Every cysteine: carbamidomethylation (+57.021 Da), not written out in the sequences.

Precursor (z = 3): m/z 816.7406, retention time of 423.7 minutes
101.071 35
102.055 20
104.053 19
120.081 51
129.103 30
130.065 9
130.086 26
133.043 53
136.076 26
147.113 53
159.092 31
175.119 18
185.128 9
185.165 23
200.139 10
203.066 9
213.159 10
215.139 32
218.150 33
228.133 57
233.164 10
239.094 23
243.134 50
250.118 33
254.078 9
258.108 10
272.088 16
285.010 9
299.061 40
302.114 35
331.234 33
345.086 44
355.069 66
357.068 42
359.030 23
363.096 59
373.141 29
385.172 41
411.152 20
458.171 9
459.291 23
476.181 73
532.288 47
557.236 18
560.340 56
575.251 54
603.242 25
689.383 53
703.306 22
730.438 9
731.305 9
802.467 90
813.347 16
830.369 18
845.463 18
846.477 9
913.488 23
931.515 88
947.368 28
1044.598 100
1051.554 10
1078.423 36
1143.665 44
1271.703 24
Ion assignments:
147.113  y1
218.150  y2
331.234  y3
459.291  y4
560.340  y5
689.383  y6
802.467  y7
931.515  y8
1044.598  y9
1143.665  y10
203.066  b2
363.096  b3
476.181  b4
575.251  b5
703.306  b6
947.368  b8
1078.423  b9
129.103  y1-H2O
130.086  y1-NH3
200.139  y2-H2O
913.488  y8-H2O
345.086  b3-H2O
458.171  b4-H2O
557.236  b5-H2O
185.128  internal LA
185.165  internal LV-CO
213.159  internal LV
215.139  internal LE-CO
228.133  internal VQ
243.134  internal LE
258.108  internal QE
101.071  imm Q
102.055  imm E
104.053  imm M
133.043  imm C(cam)
Matches: {"DSCLVQEDMVQVLELETQLAK": "99%"}
Modifications: only the fixed ones
Calculated monoisotopic mass: 2447.1924 Da
Precursor mass error: +3.1 ppm
Bonds covered: 17 of 20
Species: Homo sapiens
Neutral mass: 2447.200 Da

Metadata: Species: Homo sapiens. The sample: material: ejaculated spermatozoa. Proteolysis: trypsin. The experiment used HCD for fragmentation.